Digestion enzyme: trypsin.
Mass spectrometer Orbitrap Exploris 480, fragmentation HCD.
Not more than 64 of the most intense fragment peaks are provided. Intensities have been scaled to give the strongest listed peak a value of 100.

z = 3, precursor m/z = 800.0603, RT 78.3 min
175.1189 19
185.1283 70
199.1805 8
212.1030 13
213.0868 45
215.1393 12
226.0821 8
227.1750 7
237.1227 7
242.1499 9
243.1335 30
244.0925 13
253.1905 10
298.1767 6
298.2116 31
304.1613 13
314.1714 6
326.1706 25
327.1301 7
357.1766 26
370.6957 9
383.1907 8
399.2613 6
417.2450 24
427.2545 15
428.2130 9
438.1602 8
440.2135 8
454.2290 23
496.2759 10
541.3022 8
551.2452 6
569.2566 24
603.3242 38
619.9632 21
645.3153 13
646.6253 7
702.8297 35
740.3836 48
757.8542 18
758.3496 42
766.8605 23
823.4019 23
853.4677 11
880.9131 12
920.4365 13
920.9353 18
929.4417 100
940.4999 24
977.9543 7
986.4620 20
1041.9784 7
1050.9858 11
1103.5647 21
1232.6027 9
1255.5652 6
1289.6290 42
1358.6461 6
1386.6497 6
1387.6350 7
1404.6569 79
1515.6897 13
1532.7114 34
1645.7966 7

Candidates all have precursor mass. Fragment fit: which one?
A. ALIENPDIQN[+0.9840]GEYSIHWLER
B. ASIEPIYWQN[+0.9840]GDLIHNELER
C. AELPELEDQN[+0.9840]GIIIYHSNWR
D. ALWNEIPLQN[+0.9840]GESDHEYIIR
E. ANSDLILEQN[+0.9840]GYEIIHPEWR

The answer is A. b and y ions matched: 26 for A, 3 for B, 2 for C, 2 for D and 1 for E.

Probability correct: 99%
Annotated peaks:
y1 175.1189
b2 185.1283
int LI-CO 199.1805
int NP 212.1030
int PD 213.0868
int IE-CO 215.1393
int EN-H2O 226.0821
int LI 227.1750
int IQ 242.1499
int IE 243.1335
int EN 244.0925
b3 298.2116
y2 304.1613
int PDI 326.1706
int NPD 327.1301
int IEN 357.1766
y5^2 370.6957
a4 399.2613
y3 417.2450
b4 427.2545
int NPDI 440.2135
int IENP 454.2290
b5 541.3022
int PDIQN[+0.9840] 569.2566
y4 603.3242
y10^2 645.3153
y11^2 702.8297
y5 740.3836
y12-H2O^2 757.8542
y12-NH3^2 758.3496
y12^2 766.8605
y13^2 823.4019
y6 853.4677
y14^2 880.9131
y15-H2O^2 920.4365
y15-NH3^2 920.9353
y15^2 929.4417
y7 940.4999
y16-NH3^2 977.9543
y16^2 986.4620
y17-H2O^2 1041.9784
y17^2 1050.9858
y8 1103.5647
y9 1232.6027
y10 1289.6290
y11-H2O 1386.6497
y11-NH3 1387.6350
y11 1404.6569
y12-NH3 1515.6897
y12 1532.7114
y13 1645.7966